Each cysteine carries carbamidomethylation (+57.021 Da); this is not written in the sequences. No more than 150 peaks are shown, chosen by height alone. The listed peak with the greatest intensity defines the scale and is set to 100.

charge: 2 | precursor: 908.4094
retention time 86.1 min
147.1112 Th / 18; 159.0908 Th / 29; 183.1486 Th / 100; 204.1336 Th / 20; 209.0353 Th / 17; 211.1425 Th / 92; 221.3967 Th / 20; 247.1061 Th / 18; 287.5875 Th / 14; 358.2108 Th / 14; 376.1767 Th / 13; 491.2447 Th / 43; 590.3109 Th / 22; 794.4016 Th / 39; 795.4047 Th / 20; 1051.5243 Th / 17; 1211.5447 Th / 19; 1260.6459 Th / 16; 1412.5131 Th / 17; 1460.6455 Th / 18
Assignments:
a2	183.1486
b2	211.1425
y5	491.2447
y8	794.4016
Imm-W	159.0908
y6	590.3109
y8 isotope	795.4047
y11	1211.5447
y1	147.1112
y10	1051.5243
b3	358.2108
Possible identities: {"PLFSCCAWGFVGGTEK": 0.99}
Chemical formula: C82H118N20O23S2
Precursor mass error: -4.3 ppm
Explained intensity: 73%
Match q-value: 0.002
Protein's organism: Nitrospira moscoviensis
Precursor neutral mass: 1814.804 Da
Termini: one end was not made by the enzyme
Order taken from the database: P1-L2, S4-C5, A7-W8, G9-F10, G12-E15

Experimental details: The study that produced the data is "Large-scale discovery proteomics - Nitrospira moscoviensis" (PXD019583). Origin (species): Nitrospira moscoviensis. The sample: run type: fraction series; strain: M-1; genome: NZ_CP011801.1; material: cells; medium: NOB mineral salts medium with nitrite; setting: membrane bioreactor, steady state; extract: soluble protein fraction, high pH reversed-phase fractionated; fraction: high pH fraction 7. Proteins were cut into peptides with trypsin. The spectra were recorded on Q Exactive.